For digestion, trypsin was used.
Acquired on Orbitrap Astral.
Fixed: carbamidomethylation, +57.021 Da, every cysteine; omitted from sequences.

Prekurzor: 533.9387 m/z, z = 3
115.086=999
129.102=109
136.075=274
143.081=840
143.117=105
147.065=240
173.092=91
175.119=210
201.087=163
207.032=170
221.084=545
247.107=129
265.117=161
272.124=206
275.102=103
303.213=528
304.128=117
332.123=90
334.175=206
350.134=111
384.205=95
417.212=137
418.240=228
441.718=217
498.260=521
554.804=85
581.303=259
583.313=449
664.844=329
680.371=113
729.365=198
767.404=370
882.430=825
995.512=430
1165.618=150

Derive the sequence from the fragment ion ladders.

A neutral mass of 1598.794 Da follows from the precursor at m/z 533.9387 with charge 3+.

y ions: C-terminus first, starting mass water plus a proton (19.018):
y1 175.119: +156.101 = R
y2 303.213: +128.094 = K
y3 418.240: +115.027 = D
y4 581.303: +163.063 = Y
y5 680.371: +99.068 = V
y6 767.404: +87.033 = S
y7 882.430: +115.026 = D
y8 995.512: +113.082 = L/I
y10 1165.618: +170.106 = a gap that could be A + V, or G + L/I
Final y -> MH+: 434.18 = an unread stretch

b series, reading in from the N-terminus, initial value a proton (1.007):
b2 143.081: +142.074 = a mass that would fit A + A
b3 272.124: +129.043 = E

From b 272.124, y 1165.618 and the neutral mass: 163.07 = Y

Partial sequence: <142.074>EY<170.106>LDSVYDKR. L = Leu or Ile.

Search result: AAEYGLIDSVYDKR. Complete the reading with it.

- AA: calculated 142.074, observed 142.074
- GL: calculated 170.106, observed 170.106
The peptide's calculated mass is 1598.794 Da.

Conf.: 0.99
Ions assigned: a2 at 115.086, Imm-Y at 136.075, b2 at 143.081, int(AE-CO) at 173.092, y1 at 175.119, int(AE) at 201.087, b3 at 272.124, y2 at 303.213, int(EYG-H2O) at 332.123, int(YGL) at 334.175, int(EYG) at 350.134, y6^2 at 384.205, y3 at 418.240, y7^2 at 441.718, y8^2 at 498.260, y9^2 at 554.804, y4 at 581.303, y10^2 at 583.313, y11^2 at 664.844, y5 at 680.371, y12^2 at 729.365, y6 at 767.404, y7 at 882.430, y8 at 995.512, y10 at 1165.618